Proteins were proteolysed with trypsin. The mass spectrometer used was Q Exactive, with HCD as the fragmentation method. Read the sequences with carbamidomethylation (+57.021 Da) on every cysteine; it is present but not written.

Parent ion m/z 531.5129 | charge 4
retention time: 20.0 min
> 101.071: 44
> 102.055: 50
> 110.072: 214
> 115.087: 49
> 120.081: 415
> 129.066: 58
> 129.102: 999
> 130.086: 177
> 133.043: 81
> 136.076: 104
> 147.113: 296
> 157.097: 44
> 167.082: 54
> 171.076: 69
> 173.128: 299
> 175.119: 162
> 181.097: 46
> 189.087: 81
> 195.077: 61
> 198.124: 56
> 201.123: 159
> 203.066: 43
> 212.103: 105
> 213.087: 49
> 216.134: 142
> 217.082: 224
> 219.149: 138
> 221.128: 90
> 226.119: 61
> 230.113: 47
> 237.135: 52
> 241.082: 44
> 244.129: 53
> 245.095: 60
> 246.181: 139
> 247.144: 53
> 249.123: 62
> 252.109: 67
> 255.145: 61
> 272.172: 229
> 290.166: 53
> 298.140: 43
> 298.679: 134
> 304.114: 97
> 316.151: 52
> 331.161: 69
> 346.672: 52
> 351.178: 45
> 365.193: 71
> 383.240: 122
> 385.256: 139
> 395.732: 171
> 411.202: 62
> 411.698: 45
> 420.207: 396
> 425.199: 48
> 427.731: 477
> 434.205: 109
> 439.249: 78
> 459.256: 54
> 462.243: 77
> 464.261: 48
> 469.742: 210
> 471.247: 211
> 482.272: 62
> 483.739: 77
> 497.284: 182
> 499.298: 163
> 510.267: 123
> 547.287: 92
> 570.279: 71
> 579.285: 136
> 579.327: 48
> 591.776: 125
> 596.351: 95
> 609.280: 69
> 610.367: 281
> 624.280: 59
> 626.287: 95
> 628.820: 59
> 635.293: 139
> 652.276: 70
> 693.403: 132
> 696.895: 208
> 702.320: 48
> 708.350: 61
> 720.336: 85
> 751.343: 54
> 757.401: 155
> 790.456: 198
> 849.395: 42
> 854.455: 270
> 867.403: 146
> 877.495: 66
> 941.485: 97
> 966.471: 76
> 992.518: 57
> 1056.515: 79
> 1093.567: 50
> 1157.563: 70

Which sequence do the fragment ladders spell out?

Precursor: m/z 531.5129; charge: 4+; neutral mass: 2122.022 Da.

y ladder from the C-terminus, baseline water + proton = 19.018:
y1 147.113: +128.095 = K
y2 246.181: +99.068 = V
y3 383.240: +137.059 = H
y4 497.284: +114.044 = N
y5 610.367: +113.083 = L/I
y6 757.401: +147.034 = M(+15.99)
y7 854.455: +97.054 = P
y8 941.485: +87.030 = S
y9 1056.515: +115.030 = D
y10 1157.563: +101.048 = T
Step from the final y ion to the whole peptide (MH+): 965.47 = a gap, not read here

b series, reading in from the N-terminus, initial value a proton (1.007):
b2 216.134: +215.127 = a gap that fits K + S (order open)
b3 331.161: +115.027 = D
b4 459.256: +128.095 = K
b6 720.336: +261.080 = a gap that fits C(+57.02) + T, or M(+15.99) + N (order open)
b7 867.403: +147.067 = F
b8 966.471: +99.068 = V

Reading, N- to C-terminus: <gap 215.127>DK<gap 261.080>FVTDSPM[Oxidation]LNHVK (unresolved stretches are given as masses). I and L are not distinguished.

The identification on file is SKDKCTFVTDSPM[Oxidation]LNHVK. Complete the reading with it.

- SK: calculated 215.127, observed 215.127
- C[Carbamidomethyl]T: calculated 261.078, observed 261.080
Peptide mass: 2122.019 Da (calculated).

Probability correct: 99%
Peaks accounted for:
- y1-H2O+, 129.102
- y7++, 427.731
- immonium F, 120.081
- int(VT-CO), 173.128
- y1+, 147.113
- y5+, 610.367
- y7+, 854.455
- int(TD), 217.082
- immonium H, 110.072
- y8++, 471.247
- y7-CH4SO+, 790.456
- y4+, 497.284
- y1-NH3+, 130.086
- y7-CH4SO++, 395.732
- int(VT), 201.123
- y6+, 757.401
- b7+, 867.403
- b2+, 216.134
- y2+, 246.181
- b11++, 635.293
- int(FV-CO), 219.149
- y10++, 579.285
- y6-CH4SO+, 693.403
- b10++, 591.776
- y3+, 383.240
- b7++, 434.205
- y8+, 941.485
- int(TDS), 304.114
- b11-H2O++, 626.287
- y10-CH4SO++, 547.287
- b4-H2O++, 221.128
- b6+, 720.336
- immonium C(cam), 133.043
- int(TD-CO), 189.087
- y9+, 1056.515
- y8-CH4SO++, 439.249
- b8++, 483.739
- y8-H2O++, 462.243
- b8+, 966.471
- y10-H2O++, 570.279
- int(LNH), 365.193
- y10+, 1157.563
- b3+, 331.161
- int(PM[Oxidation]LNH), 609.280
- int(NH), 252.109
- int(TF), 249.123
- prec+++, 708.350
- int(PM[Oxidation]), 245.095
- y11++, 628.820
- y9-CH4SO+, 992.518
- b2-H2O+, 198.124
- b4+, 459.256
- int(FV), 247.144
- int(KD), 244.129
- int(HV), 237.135
- int(VTD), 316.151
- y10-CH4SO+, 1093.567
- b6-H2O+, 702.320
- int(LNHV), 464.261
- b7-H2O++, 425.199
- int(NHV), 351.178
- int(DS), 203.066
- int(VTD-H2O), 298.140
- b7-H2O+, 849.395